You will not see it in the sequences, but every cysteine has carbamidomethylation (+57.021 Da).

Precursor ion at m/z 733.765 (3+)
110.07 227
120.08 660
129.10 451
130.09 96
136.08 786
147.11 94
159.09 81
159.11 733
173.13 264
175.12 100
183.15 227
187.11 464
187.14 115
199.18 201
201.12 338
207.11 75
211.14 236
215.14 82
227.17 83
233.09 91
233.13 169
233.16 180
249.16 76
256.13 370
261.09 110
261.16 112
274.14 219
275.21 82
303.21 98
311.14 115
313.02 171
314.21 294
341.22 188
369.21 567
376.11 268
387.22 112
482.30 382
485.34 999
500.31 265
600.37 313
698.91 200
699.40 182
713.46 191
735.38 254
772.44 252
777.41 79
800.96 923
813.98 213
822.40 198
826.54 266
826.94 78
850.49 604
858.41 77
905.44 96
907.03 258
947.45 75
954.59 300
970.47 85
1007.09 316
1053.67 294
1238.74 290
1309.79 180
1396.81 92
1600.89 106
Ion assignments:
ion	m/z
imm F	120.08
y1-H2O+	129.10
y1-NH3+	130.09
y1+	147.11
a2+	159.11
internal SL-CO	173.13
internal PI-CO	183.15
b2+	187.11
internal LL-CO	199.18
internal SL	201.12
internal PI	211.14
internal LL	227.17
b3-H2O+	256.13
b3+	274.14
y2+	275.21
internal SLL	314.21
internal VQL	341.22
b4-H2O+	369.21
b4+	387.22
b5-H2O+	482.30
y4+	485.34
b5+	500.31
y5+	600.37
y13++	698.91
y6+	713.46
y14++	772.44
y15++	800.96
y7+	826.54
y16++	850.49
y17++	907.03
y8+	954.59
y19++	1007.09
y9+	1053.67
y11+	1238.74
y12+	1309.79
y13+	1396.81
y15+	1600.89
Candidate sequences:
1. SVSLLVGFSAGQVQLIDPIKK, 0.99
Modifications: none
Formula: C101H171N25O29
Monoisotopic mass: 2198.2675 Da
Matched intensity: 74%
Cleavages seen: 17 of 20
Taxon: Homo sapiens
Precursor neutral mass: 2198.273 Da
Order taken from the database: S1-V2, G11-Q12, P18-I19

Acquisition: The sample was obtained from Homo sapiens. Ions fragmented via HCD.